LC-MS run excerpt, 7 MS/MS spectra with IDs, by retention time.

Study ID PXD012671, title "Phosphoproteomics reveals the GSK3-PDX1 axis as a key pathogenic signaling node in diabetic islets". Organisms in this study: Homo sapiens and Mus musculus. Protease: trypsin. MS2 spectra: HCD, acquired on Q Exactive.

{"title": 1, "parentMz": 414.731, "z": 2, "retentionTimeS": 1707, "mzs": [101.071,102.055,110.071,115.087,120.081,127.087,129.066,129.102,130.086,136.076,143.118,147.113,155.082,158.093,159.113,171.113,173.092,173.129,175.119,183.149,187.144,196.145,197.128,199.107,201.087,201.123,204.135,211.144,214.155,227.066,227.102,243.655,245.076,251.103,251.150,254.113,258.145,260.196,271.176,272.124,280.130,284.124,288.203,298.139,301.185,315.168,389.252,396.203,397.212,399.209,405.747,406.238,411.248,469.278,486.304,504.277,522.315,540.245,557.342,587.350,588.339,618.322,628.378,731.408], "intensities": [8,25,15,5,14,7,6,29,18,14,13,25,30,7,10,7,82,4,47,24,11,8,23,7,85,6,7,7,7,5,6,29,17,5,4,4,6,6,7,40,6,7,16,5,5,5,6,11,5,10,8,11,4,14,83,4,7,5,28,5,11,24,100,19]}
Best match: AEAAPTLR - 99%
Monoisotopic mass: 827.4501 Da
Intensity explained: 54%
Protein's organism: Homo sapiens
Fragment ions: 175.119 = y1, 288.203 = y2, 389.252 = y3, 486.304 = y4, 243.655 = y4++, 557.342 = y5, 628.378 = y6, 201.087 = b2, 272.124 = b3, 158.093 = y1-NH3, 271.176 = y2-NH3, 469.278 = y4-NH3, 254.113 = b3-H2O, 173.092 = a2, 171.113 = PT-CO internal, 199.107 = PT internal, 102.055 = immonium E

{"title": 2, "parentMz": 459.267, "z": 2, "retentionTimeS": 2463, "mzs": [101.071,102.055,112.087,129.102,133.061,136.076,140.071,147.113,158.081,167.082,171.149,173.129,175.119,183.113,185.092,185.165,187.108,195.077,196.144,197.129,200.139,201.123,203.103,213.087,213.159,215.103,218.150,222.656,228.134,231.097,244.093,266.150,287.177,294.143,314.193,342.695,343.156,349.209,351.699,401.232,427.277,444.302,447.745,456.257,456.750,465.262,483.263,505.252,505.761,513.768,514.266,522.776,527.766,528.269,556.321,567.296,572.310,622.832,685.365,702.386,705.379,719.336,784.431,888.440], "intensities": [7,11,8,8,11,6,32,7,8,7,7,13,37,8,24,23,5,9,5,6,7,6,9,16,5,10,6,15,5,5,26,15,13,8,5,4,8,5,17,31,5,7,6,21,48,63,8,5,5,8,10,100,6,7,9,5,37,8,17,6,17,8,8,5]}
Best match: LVNLETTK - 85% or anything else - 15%
Monoisotopic mass: 916.5229 Da
Intensity explained: 9%
Protein's organism: Homo sapiens
Fragment ions: 147.113 = y1, 349.209 = y3, 705.379 = y6, 213.159 = b2, 129.102 = y1-H2O, 185.165 = a2, 102.055 = immonium E

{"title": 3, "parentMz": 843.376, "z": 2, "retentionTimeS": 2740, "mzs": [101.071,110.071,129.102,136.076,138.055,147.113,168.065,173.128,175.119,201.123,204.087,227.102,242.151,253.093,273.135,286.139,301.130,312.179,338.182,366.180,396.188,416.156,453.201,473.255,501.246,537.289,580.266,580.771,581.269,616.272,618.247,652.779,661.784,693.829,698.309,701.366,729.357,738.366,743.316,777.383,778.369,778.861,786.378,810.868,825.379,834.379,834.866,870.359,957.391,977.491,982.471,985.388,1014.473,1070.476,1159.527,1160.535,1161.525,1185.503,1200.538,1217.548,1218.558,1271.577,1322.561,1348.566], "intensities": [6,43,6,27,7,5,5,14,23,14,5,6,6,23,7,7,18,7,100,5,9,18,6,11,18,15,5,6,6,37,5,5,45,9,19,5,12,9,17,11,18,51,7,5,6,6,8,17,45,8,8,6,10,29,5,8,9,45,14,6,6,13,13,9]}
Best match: SLYHDISGDTSGDYR - 99%
Monoisotopic mass: 1684.7329 Da
Intensity explained: 66%
Protein's organism: Homo sapiens
Fragment ions: 175.119 = y1, 338.182 = y2, 698.309 = y6, 870.359 = y8, 957.391 = y9, 1070.476 = y10, 1185.503 = y11, 1322.561 = y12, 661.784 = y12++, 743.316 = y13++, 201.123 = b2, 501.246 = b4, 616.272 = b5, 729.357 = b6, 1348.566 = b13, 652.779 = y12-H2O++, 173.128 = a2, 473.255 = a4, 701.366 = a6, 834.866 = prec-NH3++, 253.093 = HD internal, 273.135 = YH-CO internal, 301.130 = YH internal, 366.180 = HDI internal, 416.156 = YHD internal, 110.071 = immonium H, 136.076 = immonium Y

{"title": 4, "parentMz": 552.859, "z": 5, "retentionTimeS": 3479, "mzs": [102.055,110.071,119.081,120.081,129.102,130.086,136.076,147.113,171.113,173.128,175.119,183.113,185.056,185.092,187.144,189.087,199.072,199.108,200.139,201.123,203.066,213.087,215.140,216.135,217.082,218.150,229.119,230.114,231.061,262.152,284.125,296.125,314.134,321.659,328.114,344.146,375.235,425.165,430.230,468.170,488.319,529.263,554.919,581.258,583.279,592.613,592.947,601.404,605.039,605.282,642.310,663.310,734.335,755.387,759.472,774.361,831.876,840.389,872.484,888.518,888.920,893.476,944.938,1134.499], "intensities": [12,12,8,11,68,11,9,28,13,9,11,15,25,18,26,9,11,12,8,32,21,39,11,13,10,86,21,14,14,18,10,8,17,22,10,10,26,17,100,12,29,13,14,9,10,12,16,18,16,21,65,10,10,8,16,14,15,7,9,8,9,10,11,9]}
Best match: IDDPTDSKPEDWDKPEHIPDPDAK - 90%
Monoisotopic mass: 2759.2562 Da
Intensity explained: 48%
Fragment ions: 147.113 = y1, 218.150 = y2, 430.230 = y4, 642.310 = y6, 321.659 = y6++, 755.387 = y7, 944.938 = y16++, 229.119 = b2, 344.146 = b3, 129.102 = y1-H2O, 130.086 = y1-NH3, 200.139 = y2-H2O, 201.123 = a2, 284.125 = PDA internal, 296.125 = DPT-H2O internal, 314.134 = DPT internal, 328.114 = DDP internal, 425.165 = PDPD internal, 529.263 = PTDSK internal, 102.055 = immonium E, 110.071 = immonium H

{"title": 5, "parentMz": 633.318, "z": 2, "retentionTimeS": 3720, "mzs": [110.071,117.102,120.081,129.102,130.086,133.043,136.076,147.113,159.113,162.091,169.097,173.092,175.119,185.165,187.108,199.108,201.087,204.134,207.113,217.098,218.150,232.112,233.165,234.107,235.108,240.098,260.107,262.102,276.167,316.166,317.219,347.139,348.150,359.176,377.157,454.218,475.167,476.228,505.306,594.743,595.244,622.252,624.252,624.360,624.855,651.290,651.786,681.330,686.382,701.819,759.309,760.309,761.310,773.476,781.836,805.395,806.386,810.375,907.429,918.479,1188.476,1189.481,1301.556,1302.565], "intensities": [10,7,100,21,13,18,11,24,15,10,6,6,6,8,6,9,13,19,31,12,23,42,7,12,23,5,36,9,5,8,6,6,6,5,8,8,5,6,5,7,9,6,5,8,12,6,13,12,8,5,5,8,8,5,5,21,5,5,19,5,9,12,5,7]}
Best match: EAFISEEEIAK - 99%
Monoisotopic mass: 1264.6187 Da
Intensity explained: 30%
Fragment ions: 147.113 = y1, 218.150 = y2, 805.395 = y7, 918.479 = y8, 201.087 = b2, 129.102 = y1-H2O, 130.086 = y1-NH3, 173.092 = a2, 475.167 = SEEE internal, 120.081 = immonium F

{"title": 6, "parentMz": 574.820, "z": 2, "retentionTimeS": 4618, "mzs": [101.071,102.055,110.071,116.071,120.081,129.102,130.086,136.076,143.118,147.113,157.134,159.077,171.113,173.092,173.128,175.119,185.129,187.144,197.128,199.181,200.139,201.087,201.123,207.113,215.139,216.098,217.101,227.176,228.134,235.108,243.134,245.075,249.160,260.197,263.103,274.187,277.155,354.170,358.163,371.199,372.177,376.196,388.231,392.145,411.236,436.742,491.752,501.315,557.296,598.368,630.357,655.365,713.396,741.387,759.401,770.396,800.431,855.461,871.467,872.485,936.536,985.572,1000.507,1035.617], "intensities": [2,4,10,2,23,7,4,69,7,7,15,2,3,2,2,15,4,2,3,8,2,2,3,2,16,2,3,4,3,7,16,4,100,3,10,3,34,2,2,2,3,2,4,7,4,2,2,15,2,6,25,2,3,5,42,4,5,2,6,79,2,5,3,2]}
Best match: YIIEELNVR - 99%
Monoisotopic mass: 1147.6237 Da
Intensity explained: 71%
Fragment ions: 175.119 = y1, 274.187 = y2, 388.231 = y3, 501.315 = y4, 630.357 = y5, 759.401 = y6, 872.485 = y7, 436.742 = y7++, 985.572 = y8, 277.155 = b2, 741.387 = y6-H2O, 855.461 = y7-NH3, 249.160 = a2, 199.181 = II-CO internal, 200.139 = LN-CO internal, 215.139 = IE-CO internal, 227.176 = II internal, 228.134 = LN internal, 243.134 = IE internal, 372.177 = IEE internal, 102.055 = immonium E, 136.076 = immonium Y

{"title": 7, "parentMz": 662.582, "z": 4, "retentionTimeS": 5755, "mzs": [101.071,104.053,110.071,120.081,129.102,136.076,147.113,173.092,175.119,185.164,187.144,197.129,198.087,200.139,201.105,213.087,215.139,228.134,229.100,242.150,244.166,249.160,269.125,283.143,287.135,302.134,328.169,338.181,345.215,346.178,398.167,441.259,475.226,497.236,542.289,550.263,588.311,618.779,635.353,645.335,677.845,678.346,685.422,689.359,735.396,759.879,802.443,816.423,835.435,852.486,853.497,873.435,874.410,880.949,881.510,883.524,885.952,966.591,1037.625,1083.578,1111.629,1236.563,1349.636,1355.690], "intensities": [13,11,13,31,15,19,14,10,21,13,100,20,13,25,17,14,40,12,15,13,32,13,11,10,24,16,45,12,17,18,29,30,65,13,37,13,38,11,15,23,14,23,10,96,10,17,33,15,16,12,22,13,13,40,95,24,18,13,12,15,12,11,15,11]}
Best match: AAASSSPERSYELPDGQVITIGNER - 90%
Monoisotopic mass: 2646.2885 Da
Intensity explained: 27%
Protein's organism: Homo sapiens
Fragment ions: 175.119 = y1, 475.226 = y4, 588.311 = y5, 689.359 = y6, 802.443 = y7, 618.779 = b12++, 1349.636 = b13, 287.135 = y2-NH3, 283.143 = b4-H2O, 398.167 = PDGQ internal, 497.236 = PDGQV internal, 101.071 = immonium Q, 136.076 = immonium Y